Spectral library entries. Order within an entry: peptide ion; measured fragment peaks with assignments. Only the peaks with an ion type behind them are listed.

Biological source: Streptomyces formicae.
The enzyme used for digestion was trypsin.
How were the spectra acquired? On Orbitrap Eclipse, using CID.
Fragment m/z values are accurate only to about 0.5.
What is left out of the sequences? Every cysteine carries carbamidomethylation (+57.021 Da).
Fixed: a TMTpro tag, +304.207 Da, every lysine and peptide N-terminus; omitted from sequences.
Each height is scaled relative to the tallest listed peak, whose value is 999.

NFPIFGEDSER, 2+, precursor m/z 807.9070
391.2 534 y3
419.2 411 b1
506.2 234 y4
538.3 215 a2
566.3 597 b2
692.4 228 y6
748.5 190 a4
776.5 309 b4
777.3 137 b4 iso1
798.9 506 parent-H2O++
822.3 66 y7-NH3
839.3 288 y7
923.5 267 b5
980.6 82 b6
1049.5 999 y9
1050.5 147 y9 iso1
1109.6 330 b7
1110.6 77 b7 iso1
1196.5 533 y10
1224.6 992 b8
1225.6 151 b8 iso1
1311.6 88 b9
1440.7 374 b10
1441.7 95 b10 iso1
Confidence: confident, 99%

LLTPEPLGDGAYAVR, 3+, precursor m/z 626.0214
274.2 24 y2
345.2 36 y3
478.3 108 b6++
508.3 79 y4
509.7 999 y10++
531.5 67 b2
534.8 116 b7++
563.3 91 b8++
604.5 18 a3
632.4 286 b3
633.4 61 b3 iso1
636.4 66 y6
649.3 48 b10++
684.9 80 b11++
751.4 79 y7
752.4 28 y7 iso1
808.4 199 y8
809.3 43 y8 iso1
851.4 51 b14++
858.5 456 b5
859.5 97 b5 iso1
1018.5 591 y10
1019.5 202 y10 iso1
Confidence: confident, 99%

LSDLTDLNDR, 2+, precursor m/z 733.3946
390.3 62 a1
404.2 43 y3
418.3 179 b1
505.3 55 b2
517.3 954 y4
518.2 48 y4 iso1
620.4 746 b3
621.4 57 b3 iso1
705.4 40 a4
715.3 215 y6-H2O or b4-H2O
724.3 341 parent-H2O++
834.5 75 b5
846.4 697 y7
847.3 83 y7 iso1
949.5 999 b6
950.4 97 b6 iso1
961.4 95 y8
1048.5 317 y9
1049.5 60 y9 iso1
1062.5 74 b7
1176.7 65 b8
1291.7 620 b9
1292.7 95 b9 iso1
Confidence: confident, 99%

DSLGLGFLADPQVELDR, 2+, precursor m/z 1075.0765
420.2 54 b1
532.3 13 y4
592.4 11 a3
620.4 42 b3
677.4 39 b4
790.5 61 b5
847.5 34 b6
856.5 999 y7
857.5 170 y7 iso1
971.5 44 y8
994.5 65 b7
1042.5 38 y9
1107.6 62 b8
1108.7 16 b8 iso1
1155.6 37 y10
1156.6 15 y10 iso1
1178.7 68 b9
1275.7 36 b10-H2O
1293.7 970 b10
1294.7 185 b10 iso1
1302.7 30 y11
1359.6 78 y12
1360.7 23 y12 iso1
1518.9 13 b12
1529.8 60 y14
1530.8 23 y14 iso1
1617.9 22 b13
1730.0 101 y16
1730.9 35 y16 iso1
1746.9 15 b14
1975.0 47 b16
1976.0 15 b16 iso1
Confidence: confident, 99%

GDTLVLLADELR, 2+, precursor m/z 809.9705
288.2 289 y2
415.2 166 y7++
417.3 640 y3
477.2 511 b2
603.4 248 y5
663.4 209 a4
691.4 277 b4
716.3 272 y6
790.5 626 b5
801.0 326 parent-H2O++
829.6 300 y7
903.5 563 b6
928.6 250 y8
1016.6 436 b7
1087.7 164 b8
1142.7 999 y10
1202.7 711 b9
1331.7 385 b10
1444.8 226 b11
1445.8 181 b11 iso1
Confidence: confident, 99%